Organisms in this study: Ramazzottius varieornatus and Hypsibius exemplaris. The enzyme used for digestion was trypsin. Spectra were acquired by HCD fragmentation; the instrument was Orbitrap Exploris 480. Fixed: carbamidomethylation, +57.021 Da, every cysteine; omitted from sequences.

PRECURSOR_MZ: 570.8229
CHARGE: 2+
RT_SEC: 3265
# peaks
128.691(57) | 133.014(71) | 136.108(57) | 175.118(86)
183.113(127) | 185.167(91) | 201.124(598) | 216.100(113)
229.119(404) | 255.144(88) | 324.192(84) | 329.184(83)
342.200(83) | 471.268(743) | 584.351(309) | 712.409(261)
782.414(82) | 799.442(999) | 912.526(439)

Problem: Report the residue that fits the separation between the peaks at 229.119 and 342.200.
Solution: A residue mass of 113.084, that of leucine or isoleucine (L/I), matches the observed gap of 113.081.

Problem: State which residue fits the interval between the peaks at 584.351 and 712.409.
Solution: Observed difference: 128.058. Matching residue: glutamine (Q). Residue mass: 128.059.

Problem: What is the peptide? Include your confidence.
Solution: EVISQLPQAR, very high

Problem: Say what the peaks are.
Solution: {"y1": 175.118, "a2": 201.124, "SQ internal": 216.100, "b2": 229.119, "b3-H2O": 324.192, "ISQ internal": 329.184, "b3": 342.200, "y4": 471.268, "y5": 584.351, "y6": 712.409, "y7-NH3": 782.414, "y7": 799.442, "y8": 912.526}